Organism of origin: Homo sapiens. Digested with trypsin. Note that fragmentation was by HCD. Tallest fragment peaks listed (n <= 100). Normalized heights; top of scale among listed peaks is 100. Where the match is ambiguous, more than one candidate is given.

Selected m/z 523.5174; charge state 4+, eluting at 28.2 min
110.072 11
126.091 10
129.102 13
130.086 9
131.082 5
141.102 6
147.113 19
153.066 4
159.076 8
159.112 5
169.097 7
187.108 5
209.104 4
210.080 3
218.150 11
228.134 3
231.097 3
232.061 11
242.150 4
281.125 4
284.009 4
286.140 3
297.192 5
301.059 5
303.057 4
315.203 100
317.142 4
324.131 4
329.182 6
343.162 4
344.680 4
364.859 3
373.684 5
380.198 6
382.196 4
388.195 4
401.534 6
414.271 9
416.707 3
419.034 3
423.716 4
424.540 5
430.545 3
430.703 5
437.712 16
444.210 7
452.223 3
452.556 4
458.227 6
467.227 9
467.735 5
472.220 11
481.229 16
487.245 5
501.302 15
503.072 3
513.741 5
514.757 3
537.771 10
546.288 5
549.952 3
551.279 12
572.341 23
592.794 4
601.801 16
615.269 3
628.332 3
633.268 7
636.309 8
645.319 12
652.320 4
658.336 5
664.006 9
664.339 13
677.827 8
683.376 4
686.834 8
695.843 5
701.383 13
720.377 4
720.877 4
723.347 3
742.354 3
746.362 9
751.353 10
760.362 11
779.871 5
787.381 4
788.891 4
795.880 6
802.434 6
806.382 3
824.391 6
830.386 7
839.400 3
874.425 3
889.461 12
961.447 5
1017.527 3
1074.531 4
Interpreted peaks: 315.203 -> y3, 572.341 -> y6, 147.113 -> y1, 481.229 -> b9^2, 601.801 -> b11^2, 501.302 -> y5, 701.383 -> y7, 129.102 -> y1-18, 645.319 -> b12^2, 889.461 -> y9, 472.220 -> b9-18^2, 760.362 -> b14^2, 218.150 -> y2, 110.072 -> imm. H, 751.353 -> b14-18^2, 537.771 -> b10^2, 130.086 -> y1-17, 414.271 -> y4, 159.076 -> int(AS), 636.309 -> b12-18^2, 686.834 -> b13-18^2, 830.386 -> b16-18^2, 169.097 -> int(PA), 444.210 -> b4, 141.102 -> int(PA-28), 401.534 -> b11^3, 329.182 -> b3, 795.880 -> b15^2, 802.434 -> y8, 824.391 -> b8, 297.192 -> y3-18, 159.112 -> int(SV-28), 131.082 -> int(AS-28), 961.447 -> b9, 695.843 -> b13^2, 187.108 -> int(SV), 324.131 -> int(DAH), 592.794 -> b11-18^2, 720.877 -> y14^2 M+1, 720.377 -> y14^2, 1074.531 -> b10, 683.376 -> y7-18, 209.104 -> int(AH), 242.150 -> y5-18^2, 452.223 -> int(KDAH), 806.382 -> b8-18, 231.097 -> int(TE), 839.400 -> b16^2, 549.952 -> y16^3, 723.347 -> b7, 1017.527 -> y10, 430.545 -> b12^3
Call: (+42.01)-TGKDAHATHLQSTEASVPAK
How sure: confident
Other contenders: none found
Modified residues: acetylation on the N-terminus
Share of listed intensity explained: 66%